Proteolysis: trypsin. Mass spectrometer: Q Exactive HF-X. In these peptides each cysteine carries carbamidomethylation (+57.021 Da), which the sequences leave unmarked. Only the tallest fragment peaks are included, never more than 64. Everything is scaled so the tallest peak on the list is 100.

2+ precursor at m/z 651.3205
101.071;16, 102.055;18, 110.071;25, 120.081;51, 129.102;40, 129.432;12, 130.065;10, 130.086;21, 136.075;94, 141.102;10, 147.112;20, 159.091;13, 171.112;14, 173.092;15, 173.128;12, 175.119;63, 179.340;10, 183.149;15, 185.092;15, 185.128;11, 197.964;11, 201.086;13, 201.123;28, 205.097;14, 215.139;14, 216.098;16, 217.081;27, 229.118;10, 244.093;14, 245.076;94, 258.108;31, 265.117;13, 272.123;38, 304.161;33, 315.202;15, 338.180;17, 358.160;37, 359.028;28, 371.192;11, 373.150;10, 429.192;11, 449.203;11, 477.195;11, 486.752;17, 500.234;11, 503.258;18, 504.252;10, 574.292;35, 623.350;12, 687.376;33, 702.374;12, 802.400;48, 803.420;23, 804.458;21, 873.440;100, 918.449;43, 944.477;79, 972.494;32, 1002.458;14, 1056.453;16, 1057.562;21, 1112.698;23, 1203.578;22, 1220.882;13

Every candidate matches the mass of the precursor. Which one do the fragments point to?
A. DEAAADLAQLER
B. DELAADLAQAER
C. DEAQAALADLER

Which one? B, DELAADLAQAER. Matched ions (b and y): 4 for A, 13 for B and 4 for C.

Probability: 99%
Matched peaks:
101.071 imm Q
102.055 imm E
175.119 y1
217.081 a2
245.076 b2
258.108 AAD internal
304.161 y2
358.160 b3
371.192 LAAD internal
429.192 b4
500.234 b5
503.258 y4
574.292 y5
687.376 y6
802.400 y7
873.440 y8
944.477 y9
1057.562 y10